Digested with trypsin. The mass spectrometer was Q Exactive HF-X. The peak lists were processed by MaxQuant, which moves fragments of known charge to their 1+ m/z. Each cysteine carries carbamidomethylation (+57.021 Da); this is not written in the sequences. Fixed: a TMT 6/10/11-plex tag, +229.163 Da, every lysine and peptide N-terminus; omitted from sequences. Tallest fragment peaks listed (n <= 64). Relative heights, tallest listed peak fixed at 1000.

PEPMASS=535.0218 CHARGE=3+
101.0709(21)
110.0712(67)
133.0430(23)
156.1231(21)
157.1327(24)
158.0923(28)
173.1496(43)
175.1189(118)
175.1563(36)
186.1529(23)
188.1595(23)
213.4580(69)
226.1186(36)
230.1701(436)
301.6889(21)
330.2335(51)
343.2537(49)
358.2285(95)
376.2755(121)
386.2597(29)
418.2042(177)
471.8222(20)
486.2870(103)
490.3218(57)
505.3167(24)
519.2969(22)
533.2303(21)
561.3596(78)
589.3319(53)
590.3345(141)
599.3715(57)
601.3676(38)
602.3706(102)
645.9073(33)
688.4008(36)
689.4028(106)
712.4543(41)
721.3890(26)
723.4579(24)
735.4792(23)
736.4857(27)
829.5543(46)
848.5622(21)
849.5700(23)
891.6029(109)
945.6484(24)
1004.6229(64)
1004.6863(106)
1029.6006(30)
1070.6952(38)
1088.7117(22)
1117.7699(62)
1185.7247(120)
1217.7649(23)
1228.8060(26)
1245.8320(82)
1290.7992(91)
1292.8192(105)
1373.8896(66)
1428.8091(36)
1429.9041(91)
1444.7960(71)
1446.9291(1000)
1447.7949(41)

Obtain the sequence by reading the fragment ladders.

Neutral mass 1602.044 Da (precursor m/z 535.0218, 3+).

y series read C-terminus first; origin at water plus a proton (19.018):
y1 376.2755: +357.2577 = K(+229.16)
y ion 891.6029: +515.3274 = a stretch that the mass alone does not identify
y ion 1004.6863: +113.0834 = L/I
y ion 1117.7699: +113.0836 = L/I
y ion 1245.8320: +128.0621 = Q
Gap between the last y ion and the whole peptide (MH+): 357.22 = Q with the terminal +229.16

The b ladder begins at 1.007 (a proton) and is read from the N-terminus:
b1 358.2285: +357.2212 = Q with the terminal +229.16
b2 486.2870: +128.0585 = Q
b3 599.3715: +113.0845 = L/I
b4 712.4543: +113.0828 = L/I

That gives QQLL{515.3274}K; these steps do not settle the rest. Leu and Ile weigh the same, so both are written L.

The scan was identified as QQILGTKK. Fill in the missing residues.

515.3274: GTK[+229.1629], 515.327 by calculation
Whole peptide: calculated 1602.044 Da, measured 1602.044.

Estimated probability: 0.98
Ion assignments:
imm Q	101.0709
intact tag	230.1701
a1	330.2335
b1	358.2285
y1	376.2755
b2	486.2870
b3	599.3715
b4	712.4543
y4	891.6029
y5	1004.6863
y6	1117.7699
y7-NH3	1228.8060
y7	1245.8320